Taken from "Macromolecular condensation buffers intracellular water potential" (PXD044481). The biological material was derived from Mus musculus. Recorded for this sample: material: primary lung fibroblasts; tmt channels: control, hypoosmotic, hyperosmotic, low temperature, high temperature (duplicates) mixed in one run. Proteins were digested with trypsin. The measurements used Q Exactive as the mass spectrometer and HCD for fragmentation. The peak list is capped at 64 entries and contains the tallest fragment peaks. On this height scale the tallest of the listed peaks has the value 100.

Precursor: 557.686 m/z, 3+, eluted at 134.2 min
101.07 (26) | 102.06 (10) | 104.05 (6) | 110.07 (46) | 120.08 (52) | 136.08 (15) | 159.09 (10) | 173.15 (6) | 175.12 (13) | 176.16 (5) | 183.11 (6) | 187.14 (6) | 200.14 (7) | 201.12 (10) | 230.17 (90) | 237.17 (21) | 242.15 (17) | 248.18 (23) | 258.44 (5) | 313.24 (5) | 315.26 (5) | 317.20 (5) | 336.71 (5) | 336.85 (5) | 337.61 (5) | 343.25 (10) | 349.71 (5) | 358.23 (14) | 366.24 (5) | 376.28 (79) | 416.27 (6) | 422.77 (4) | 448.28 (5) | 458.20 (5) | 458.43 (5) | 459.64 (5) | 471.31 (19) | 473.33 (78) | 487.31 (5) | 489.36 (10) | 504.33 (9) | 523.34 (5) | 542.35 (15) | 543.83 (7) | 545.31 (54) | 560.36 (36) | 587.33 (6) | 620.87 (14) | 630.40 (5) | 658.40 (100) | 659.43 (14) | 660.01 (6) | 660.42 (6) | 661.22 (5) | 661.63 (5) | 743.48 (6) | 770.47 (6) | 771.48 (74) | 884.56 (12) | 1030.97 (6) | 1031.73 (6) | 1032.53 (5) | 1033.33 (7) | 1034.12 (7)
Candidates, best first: {"(tmt)-SVELIIQVSPK(tmt)": "99%"}
Modifications: a TMT 6/10/11-plex tag on the N-terminus and a TMT 6/10/11-plex tag on K11 | Intensity explained: 61% | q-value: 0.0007 | Organism: Mus musculus | Neutral mass: 1670.036 Da | Order not fixed by the main ion series: none
Ions assigned: 376.28 -> y1, 473.33 -> y2, 237.17 -> y2^2+, 560.36 -> y3, 659.43 -> y4, 317.20 -> b1, 416.27 -> b2, 545.31 -> b3, 658.40 -> b4, 771.48 -> b5, 884.56 -> b6, 542.35 -> y3-18, 770.47 -> y5-17, 630.40 -> a4, 743.48 -> a5, 242.15 -> internal IQ, 101.07 -> immonium Q, 102.06 -> immonium E, 230.17 -> tag ion